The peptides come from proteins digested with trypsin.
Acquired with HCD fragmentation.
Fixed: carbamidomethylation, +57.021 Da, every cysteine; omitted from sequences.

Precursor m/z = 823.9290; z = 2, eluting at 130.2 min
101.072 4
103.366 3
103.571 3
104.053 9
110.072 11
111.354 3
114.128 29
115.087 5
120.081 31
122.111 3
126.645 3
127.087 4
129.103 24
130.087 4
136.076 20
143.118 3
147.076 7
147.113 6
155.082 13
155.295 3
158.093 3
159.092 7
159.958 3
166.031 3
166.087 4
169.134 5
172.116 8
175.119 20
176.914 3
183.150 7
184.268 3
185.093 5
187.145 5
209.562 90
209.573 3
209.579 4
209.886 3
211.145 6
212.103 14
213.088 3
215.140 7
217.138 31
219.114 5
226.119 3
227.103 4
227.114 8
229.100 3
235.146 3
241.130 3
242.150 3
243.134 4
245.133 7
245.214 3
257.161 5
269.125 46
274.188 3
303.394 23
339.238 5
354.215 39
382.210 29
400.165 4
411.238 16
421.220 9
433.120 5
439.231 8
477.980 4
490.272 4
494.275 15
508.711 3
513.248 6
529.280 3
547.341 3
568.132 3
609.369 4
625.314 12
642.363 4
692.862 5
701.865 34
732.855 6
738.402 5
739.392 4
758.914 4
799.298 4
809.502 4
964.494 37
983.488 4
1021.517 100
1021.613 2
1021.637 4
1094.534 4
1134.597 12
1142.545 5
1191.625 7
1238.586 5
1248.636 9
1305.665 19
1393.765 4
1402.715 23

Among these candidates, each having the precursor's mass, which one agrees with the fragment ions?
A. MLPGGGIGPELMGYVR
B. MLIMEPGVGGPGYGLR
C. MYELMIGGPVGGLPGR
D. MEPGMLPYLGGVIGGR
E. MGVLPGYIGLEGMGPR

A.

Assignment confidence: high, 99%
Identified fragments:
y_1 +R	175.12
y_2 +V	274.19
y_4 +GY	494.28
y_5 +M	625.31
y_6 +L	738.40
y_8 +PE	964.49
y_9 +G	1021.52
y_10 +I	1134.60
y_11 +G	1191.63
y_12 +G	1248.64
y_13 +G	1305.67
y_14 +P	1402.72
y_14²⁺	701.87
b_2 +ML	245.13
b_6	513.25
y_1-NH3	158.09
y_2-NH3	257.16
y_14-H2O²⁺	692.86
a_2	217.14
int(PGG)	212.10
int(PGGG)	269.13
int(PGGGI)	382.21
int(PGGGIG)	439.23
Imm-M	104.05
Imm-Y	136.08